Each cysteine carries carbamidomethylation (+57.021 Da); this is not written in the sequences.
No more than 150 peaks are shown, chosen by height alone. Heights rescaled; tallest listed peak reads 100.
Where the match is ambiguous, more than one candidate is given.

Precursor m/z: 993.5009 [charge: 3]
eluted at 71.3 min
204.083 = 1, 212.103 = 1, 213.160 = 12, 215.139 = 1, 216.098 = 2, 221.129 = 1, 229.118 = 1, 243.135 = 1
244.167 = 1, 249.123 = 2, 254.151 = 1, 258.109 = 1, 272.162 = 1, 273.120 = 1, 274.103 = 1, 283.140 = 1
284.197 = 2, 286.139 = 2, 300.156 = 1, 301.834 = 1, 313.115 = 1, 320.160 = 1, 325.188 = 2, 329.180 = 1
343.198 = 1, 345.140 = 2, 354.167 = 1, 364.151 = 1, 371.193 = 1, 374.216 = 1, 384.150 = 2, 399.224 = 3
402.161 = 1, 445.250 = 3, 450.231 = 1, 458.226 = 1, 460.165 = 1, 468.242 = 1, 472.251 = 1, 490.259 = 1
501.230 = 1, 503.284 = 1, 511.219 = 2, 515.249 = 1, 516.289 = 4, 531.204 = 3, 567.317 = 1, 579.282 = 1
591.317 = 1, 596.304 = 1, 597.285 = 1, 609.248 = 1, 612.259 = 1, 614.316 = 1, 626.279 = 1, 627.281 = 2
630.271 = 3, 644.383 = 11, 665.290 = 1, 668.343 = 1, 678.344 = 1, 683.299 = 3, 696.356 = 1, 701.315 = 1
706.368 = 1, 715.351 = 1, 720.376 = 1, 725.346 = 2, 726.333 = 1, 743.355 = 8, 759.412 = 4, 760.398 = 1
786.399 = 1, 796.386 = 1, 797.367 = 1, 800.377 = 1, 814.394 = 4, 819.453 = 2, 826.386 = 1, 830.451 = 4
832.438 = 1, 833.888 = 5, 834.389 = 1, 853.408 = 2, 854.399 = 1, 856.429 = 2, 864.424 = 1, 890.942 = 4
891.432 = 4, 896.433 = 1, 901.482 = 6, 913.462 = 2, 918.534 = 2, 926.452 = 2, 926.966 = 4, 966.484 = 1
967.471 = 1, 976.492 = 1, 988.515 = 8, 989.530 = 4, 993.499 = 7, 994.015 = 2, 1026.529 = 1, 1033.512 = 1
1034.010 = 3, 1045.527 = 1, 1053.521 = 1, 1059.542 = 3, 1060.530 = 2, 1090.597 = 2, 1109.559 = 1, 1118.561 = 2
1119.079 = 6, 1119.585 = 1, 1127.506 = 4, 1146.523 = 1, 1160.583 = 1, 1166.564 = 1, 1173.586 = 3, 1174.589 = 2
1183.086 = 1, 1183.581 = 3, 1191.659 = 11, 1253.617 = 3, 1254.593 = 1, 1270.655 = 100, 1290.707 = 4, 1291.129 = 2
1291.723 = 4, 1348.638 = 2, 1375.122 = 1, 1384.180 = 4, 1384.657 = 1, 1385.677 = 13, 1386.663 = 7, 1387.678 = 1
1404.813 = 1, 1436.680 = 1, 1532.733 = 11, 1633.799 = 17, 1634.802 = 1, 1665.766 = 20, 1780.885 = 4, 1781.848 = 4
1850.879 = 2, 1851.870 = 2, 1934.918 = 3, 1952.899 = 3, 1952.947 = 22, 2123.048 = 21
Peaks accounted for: y(3)+ +QAR 374.216, y(4)+ +A 445.250, y(5)+ +A 516.289, y(6)+ +K 644.383, y(7)+ +D 759.412, y(8)+ +A 830.451, y(9)+ +A 901.482, y(10)+ +S 988.515, y(11)+ +A 1059.542, y(12)+ +N 1173.586, y(13)+ +P 1270.655, y(14)+ +D 1385.677, y(15)+ +F 1532.733, y(16)+ +T 1633.799, y(17)+ +F 1780.885, y(17)++ 890.942, y(18)+ +A 1851.870, y(18)++ 926.452, y(19)+ +T 1952.947, y(20)++ +I 1033.512, y(21)+ +G 2123.048, y(22)++ +L 1118.561, y(23)++ +E 1183.086, b(2)+ +IV 213.160, b(3)+ +A 284.197, b(4)+ +D 399.224, b(6)+ +SQ 614.316, b(7)+ +E 743.355, b(8)+ +L 856.429, b(9)+ +G 913.462, b(10)+ +I 1026.529, y(13)-NH3+ 1253.617, y(19)-H2O+ 1934.918, y(21)-NH3++ 1053.521, y(22)-H2O++ 1109.559, b(5)-H2O+ 468.242, b(6)-H2O+ 596.304, b(6)-NH3+ 597.285, b(7)-H2O+ 725.346, b(7)-NH3+ 726.333, b(9)-NH3+ 896.433, precursor+++ 993.499, PN internal 212.103, IT internal 215.139, SQ internal 216.098, FT-CO internal 221.129, EL internal 243.135, FT internal 249.123, GIT-H2O internal 254.151, QE internal 258.109, GIT internal 272.162, NAS internal 273.120, ADS internal 274.103, PNA internal 283.140, VAD internal 286.139, ELG internal 300.156, TAF internal 320.160, GITA internal 343.198, SQE internal 345.140, TFD internal 364.151, QEL internal 371.193, ADSQ internal 402.161, SQEL internal 458.226, DSQE internal 460.165, FTFD internal 511.219, y(12)+ isotope 1174.589, y(16)+ isotope 1634.802
Proposed peptides: {"IVADSQELGITAFTFDPNASAADKAAQAR": "99%"}
PTMs: none; Theoretical neutral mass: 2977.4781 Da; Precursor mass error: +0.9 ppm; Matched intensity: 66%; Backbone bonds with an ion: 24 of 28; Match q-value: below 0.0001; From protein: Tricalbin (SMACR_02980, A0A8S8ZX74); Position in protein: 35-63; Residues whose order the peaks leave open: I1-V2, S5-Q6, Q27-R29

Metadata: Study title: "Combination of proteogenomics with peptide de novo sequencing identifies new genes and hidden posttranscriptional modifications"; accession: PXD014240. The sample under study is from Sordaria macrospora. Conditions of this sample: strain: R19027 (wild type); genotype: wild type; genome: PRJNA391581; material: mycelium; time: 7 days; medium: BMM liquid medium; method: trypsin digestion, pH 8. Protein cleavage by trypsin.